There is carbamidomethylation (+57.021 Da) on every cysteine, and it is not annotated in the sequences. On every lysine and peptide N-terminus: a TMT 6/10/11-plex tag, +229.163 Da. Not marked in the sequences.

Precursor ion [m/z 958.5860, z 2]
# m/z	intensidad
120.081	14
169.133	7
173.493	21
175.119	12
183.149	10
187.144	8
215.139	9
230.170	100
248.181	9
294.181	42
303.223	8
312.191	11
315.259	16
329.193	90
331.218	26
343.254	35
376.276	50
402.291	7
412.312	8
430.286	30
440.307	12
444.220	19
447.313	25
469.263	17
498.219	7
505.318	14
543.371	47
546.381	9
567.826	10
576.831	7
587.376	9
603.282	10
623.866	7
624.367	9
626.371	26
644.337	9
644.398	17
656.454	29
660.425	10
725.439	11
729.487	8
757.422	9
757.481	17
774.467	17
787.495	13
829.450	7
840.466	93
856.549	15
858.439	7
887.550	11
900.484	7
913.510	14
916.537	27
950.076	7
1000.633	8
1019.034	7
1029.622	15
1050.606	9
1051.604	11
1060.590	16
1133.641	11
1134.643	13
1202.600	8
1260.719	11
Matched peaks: 376.28 is y1, 447.31 is y2, 546.38 is y3, 660.43 is y4, 774.47 is y5, 887.55 is y6, 1000.63 is y7, 1260.72 is y9, 331.22 is b1, 430.29 is b2, 543.37 is b3, 656.45 is b4, 787.50 is b5, 916.54 is b6, 1029.62 is b7, 303.22 is a1, 402.29 is a2, 950.08 is prec-NH3 2+, 230.17 is cleaved tag
Assignment: TVLIMELINNVAK - 99%
Formula: C81[13C]8H156N18[15N]2O23S
Monoisotopic mass: 1915.1582 Da
Error: -0.4 ppm
Residues whose order the peaks leave open: none

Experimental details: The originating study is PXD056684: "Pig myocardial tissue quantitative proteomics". The sample is from Sus scrofa domesticus. Recorded for this sample: strain: Large White; material: myocardial tissue. enzyme=trypsin. Instrument: Orbitrap Fusion; fragmentation: HCD.